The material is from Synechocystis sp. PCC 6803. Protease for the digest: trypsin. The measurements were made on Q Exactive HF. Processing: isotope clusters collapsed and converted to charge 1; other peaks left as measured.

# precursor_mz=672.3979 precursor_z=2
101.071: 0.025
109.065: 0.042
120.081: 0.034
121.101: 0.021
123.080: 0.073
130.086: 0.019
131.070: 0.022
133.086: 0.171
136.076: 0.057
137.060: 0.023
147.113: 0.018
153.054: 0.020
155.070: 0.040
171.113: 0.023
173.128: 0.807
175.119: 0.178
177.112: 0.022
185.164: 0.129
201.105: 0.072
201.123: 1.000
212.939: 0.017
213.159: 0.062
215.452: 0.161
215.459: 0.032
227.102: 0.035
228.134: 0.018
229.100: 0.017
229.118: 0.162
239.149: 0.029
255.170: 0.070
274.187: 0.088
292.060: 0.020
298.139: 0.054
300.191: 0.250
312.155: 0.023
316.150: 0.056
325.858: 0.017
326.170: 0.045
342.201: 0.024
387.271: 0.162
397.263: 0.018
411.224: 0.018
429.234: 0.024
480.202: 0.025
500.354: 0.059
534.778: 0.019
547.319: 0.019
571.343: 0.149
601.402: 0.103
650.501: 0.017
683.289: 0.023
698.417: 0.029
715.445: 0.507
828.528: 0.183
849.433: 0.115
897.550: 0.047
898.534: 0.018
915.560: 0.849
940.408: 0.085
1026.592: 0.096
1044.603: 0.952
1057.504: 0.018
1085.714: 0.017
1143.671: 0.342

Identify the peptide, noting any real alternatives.
SLVESINTIIVR [high, 99%]

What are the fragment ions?
201.123 -> b2+, 1044.603 -> y9+, 915.560 -> y8+, 173.128 -> a2+, 715.445 -> y6+, 1143.671 -> y10+, 300.191 -> b3+, 828.528 -> y7+, 175.119 -> y1+, 229.118 -> internal-VE, 387.271 -> y3+, 185.164 -> internal-LV-CO, 601.402 -> y5+, 1026.592 -> y9-H2O+, 274.187 -> y2+, 213.159 -> internal-LV, 500.354 -> y4+, 316.150 -> internal-VES, 298.139 -> internal-VES-H2O, 897.550 -> y8-H2O+, 698.417 -> y6-NH3+, 342.201 -> internal-LVE, 429.234 -> b4+, 228.134 -> internal-IN, 411.224 -> b4-H2O+, 898.534 -> y8-NH3+

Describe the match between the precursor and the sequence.
Taking 672.3983 as the calculated m/z, the error equals -0.6 ppm.

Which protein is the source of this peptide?
Sll1687 protein (sll1687, P73713), residues 219 to 230.

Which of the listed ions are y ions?
y1, y2, y3, y4, y5, y6, y7, y8, y9 and y10.

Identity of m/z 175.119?
Ion y1+ is the peak at m/z 175.119: the last residue (R), charge 1+.